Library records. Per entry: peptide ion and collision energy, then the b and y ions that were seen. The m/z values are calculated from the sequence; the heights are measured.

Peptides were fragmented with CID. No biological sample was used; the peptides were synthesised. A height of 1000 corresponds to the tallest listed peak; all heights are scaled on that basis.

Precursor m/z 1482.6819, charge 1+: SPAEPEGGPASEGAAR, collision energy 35
m/z=1395.650, I=30 y15
m/z=1308.570, I=30 b15
m/z=1298.597, I=590 y14
m/z=1227.560, I=100 y13
m/z=1109.475, I=10 b12
m/z=1098.517, I=1000 y12
m/z=872.422, I=470 y10
m/z=815.401, I=40 y9
m/z=758.379, I=30 y8
m/z=725.310, I=20 b8
m/z=590.289, I=10 y6

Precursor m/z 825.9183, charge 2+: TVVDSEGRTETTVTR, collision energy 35
m/z=1476.718, I=60 b14
m/z=1375.670, I=60 b13
m/z=1351.645, I=10 y12
m/z=1276.602, I=30 b12
m/z=1175.554, I=20 b11
m/z=1074.506, I=180 b10
m/z=963.522, I=20 y8
m/z=945.464, I=20 b9
m/z=844.416, I=50 b8
m/z=807.421, I=180 y7
m/z=775.394, I=20 y14(2+)
m/z=725.860, I=30 y13(2+)
m/z=706.373, I=50 y6
m/z=688.315, I=30 b7
m/z=676.326, I=30 y12(2+)
m/z=618.813, I=1000 y11(2+)
m/z=588.281, I=20 b11(2+)
m/z=577.330, I=180 y5
m/z=575.297, I=20 y10(2+)
m/z=510.775, I=240 y9(2+)
m/z=502.251, I=20 b5
m/z=476.283, I=30 y4
m/z=415.219, I=10 b4
m/z=375.235, I=30 y3

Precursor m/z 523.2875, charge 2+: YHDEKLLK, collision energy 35
m/z=899.462, I=300 b7
m/z=882.504, I=40 y7
m/z=786.378, I=80 b6
m/z=745.445, I=1000 y6
m/z=673.294, I=50 b5
m/z=630.419, I=130 y5
m/z=545.199, I=70 b4
m/z=501.376, I=130 y4
m/z=450.235, I=70 b7(2+)
m/z=441.756, I=800 y7(2+)
m/z=416.156, I=130 b3
m/z=393.693, I=30 b6(2+)
m/z=373.281, I=70 y3
m/z=301.130, I=810 b2
m/z=273.103, I=100 b4(2+)
m/z=260.197, I=60 y2

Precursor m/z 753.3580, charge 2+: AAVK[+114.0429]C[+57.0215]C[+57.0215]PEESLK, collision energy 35
m/z=1363.634, I=20 y10
m/z=1359.603, I=60 b11
m/z=1264.566, I=120 y9
m/z=1246.519, I=40 b10
m/z=1159.487, I=90 b9
m/z=1030.444, I=50 b8
m/z=1022.428, I=740 y8
m/z=901.402, I=10 b7
m/z=862.398, I=280 y7
m/z=804.349, I=140 b6
m/z=717.839, I=180 y11(2+)
m/z=702.367, I=340 y6
m/z=682.321, I=780 y10(2+)
m/z=680.305, I=20 b11(2+)
m/z=644.318, I=130 b5
m/z=632.787, I=1000 y9(2+)
m/z=623.763, I=50 b10(2+)
m/z=605.314, I=30 y5
m/z=580.247, I=10 b9(2+)
m/z=511.718, I=10 y8(2+)
m/z=484.288, I=190 b4
m/z=476.271, I=80 y4
m/z=402.678, I=50 b6(2+)
m/z=347.229, I=90 y3
m/z=260.197, I=20 y2
m/z=242.150, I=10 b3

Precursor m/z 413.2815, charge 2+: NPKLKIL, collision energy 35
m/z=711.513, I=80 y6
m/z=694.461, I=220 b6
m/z=614.460, I=200 y5
m/z=581.377, I=220 b5
m/z=486.365, I=200 y4
m/z=453.282, I=130 b4
m/z=373.281, I=80 y3
m/z=356.260, I=1000 y6(2+)
m/z=347.734, I=510 b6(2+)
m/z=340.198, I=120 b3
m/z=307.734, I=470 y5(2+)
m/z=291.192, I=90 b5(2+)
m/z=245.186, I=220 y2
m/z=212.103, I=60 b2
m/z=132.102, I=120 y1

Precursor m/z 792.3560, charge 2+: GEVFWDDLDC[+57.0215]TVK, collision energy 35
m/z=1437.599, I=220 b12
m/z=1397.641, I=40 y11
m/z=1338.531, I=20 b11
m/z=1298.572, I=470 y10
m/z=1237.483, I=50 b10
m/z=1151.504, I=1000 y9
m/z=1077.452, I=90 b9
m/z=965.424, I=850 y8
m/z=962.425, I=180 b8
m/z=850.398, I=360 y7
m/z=849.341, I=60 b7
m/z=763.845, I=130 y12(2+)
m/z=735.371, I=190 y6
m/z=734.314, I=210 b6
m/z=699.324, I=400 y11(2+)
m/z=649.790, I=330 y10(2+)
m/z=622.286, I=250 y5
m/z=619.287, I=280 b5
m/z=576.255, I=60 y9(2+)
m/z=507.260, I=110 y4
m/z=483.216, I=70 y8(2+)
m/z=433.208, I=150 b4
m/z=347.229, I=40 y3
m/z=286.140, I=120 b3

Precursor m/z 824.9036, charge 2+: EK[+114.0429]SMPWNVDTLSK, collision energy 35
m/z=1502.694, I=10 b12
m/z=1415.662, I=20 b11
m/z=1277.620, I=240 y11
m/z=1201.531, I=30 b9
m/z=1190.587, I=120 y10
m/z=1086.504, I=30 b8
m/z=1059.547, I=1000 y9
m/z=987.435, I=10 b7
m/z=962.494, I=40 y8
m/z=776.415, I=130 y7
m/z=760.382, I=40 y12(2+)
m/z=662.372, I=80 y6
m/z=590.260, I=40 b4
m/z=563.304, I=180 y5
m/z=459.220, I=30 b3
m/z=448.277, I=80 y4
m/z=372.188, I=70 b2
m/z=347.229, I=20 y3
m/z=234.145, I=10 y2

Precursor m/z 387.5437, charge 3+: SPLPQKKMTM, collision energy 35
m/z=863.448, I=34 y7
m/z=638.336, I=17 y5
m/z=537.296, I=1000 y9(2+)
m/z=510.241, I=34 y4
m/z=506.286, I=121 b9(2+)
m/z=488.770, I=879 y8(2+)
m/z=455.763, I=34 b8(2+)
m/z=432.228, I=965 y7(2+)
m/z=326.195, I=17 b6(2+)
m/z=298.176, I=103 b3
m/z=251.106, I=34 y2
m/z=185.092, I=293 b2
m/z=150.058, I=52 y1

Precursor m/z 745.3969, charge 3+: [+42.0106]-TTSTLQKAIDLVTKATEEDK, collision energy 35
m/z=1432.753, I=20 y13
m/z=1414.779, I=40 b13
m/z=1361.716, I=30 y12
m/z=1313.731, I=120 b12
m/z=1248.632, I=120 y11
m/z=1214.663, I=100 b11
m/z=1133.605, I=100 y10
m/z=1101.579, I=870 b10
m/z=1046.063, I=760 y19(2+)
m/z=1044.539, I=1000 b19(2+)
m/z=1020.521, I=330 y9
m/z=995.539, I=460 y18(2+)
m/z=986.552, I=270 b9
m/z=952.023, I=370 y17(2+)
m/z=922.504, I=620 b17(2+)
m/z=921.452, I=970 y8
m/z=901.499, I=590 y16(2+)
m/z=873.468, I=400 b8
m/z=857.983, I=90 b16(2+)
m/z=844.957, I=300 y15(2+)
m/z=820.405, I=380 y7
m/z=807.459, I=70 b15(2+)
m/z=802.430, I=110 b7
m/z=780.928, I=250 y14(2+)
m/z=771.940, I=110 b14(2+)
m/z=716.880, I=350 y13(2+)
m/z=707.893, I=310 b13(2+)
m/z=692.310, I=920 y6
m/z=681.362, I=180 y12(2+)
m/z=674.336, I=270 b6
m/z=657.369, I=80 b12(2+)
m/z=624.820, I=170 y11(2+)
m/z=621.273, I=360 y5
m/z=607.835, I=110 b11(2+)
m/z=567.306, I=820 y10(2+)
m/z=551.293, I=60 b10(2+)
m/z=546.277, I=160 b5
m/z=520.225, I=120 y4
m/z=510.764, I=300 y9(2+)
m/z=493.779, I=140 b9(2+)
m/z=461.230, I=220 y8(2+)
m/z=437.237, I=110 b8(2+)
m/z=433.193, I=50 b4
m/z=410.706, I=80 y7(2+)
m/z=401.719, I=100 b7(2+)
m/z=391.182, I=140 y3
m/z=346.659, I=30 y6(2+)
m/z=332.145, I=20 b3
m/z=311.140, I=20 y5(2+)
m/z=262.140, I=180 y2
m/z=260.616, I=30 y4(2+)
m/z=245.113, I=40 b2

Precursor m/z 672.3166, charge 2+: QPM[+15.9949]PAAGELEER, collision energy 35
m/z=971.479, I=464 y9
m/z=803.389, I=357 y7
m/z=732.352, I=1000 y6
m/z=608.287, I=107 y11(2+)
m/z=559.761, I=179 y10(2+)
m/z=546.288, I=179 y4
m/z=486.243, I=71 y9(2+)
m/z=433.204, I=179 y3
m/z=304.162, I=107 y2

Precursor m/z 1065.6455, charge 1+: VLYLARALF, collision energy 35
m/z=966.577, I=20 y8
m/z=900.567, I=840 b8
m/z=853.493, I=80 y7
m/z=787.482, I=460 b7
m/z=716.445, I=1000 b6
m/z=690.430, I=80 y6
m/z=577.346, I=90 y5
m/z=560.344, I=160 b5
m/z=506.309, I=60 y4
m/z=489.307, I=130 b4
m/z=376.223, I=170 b3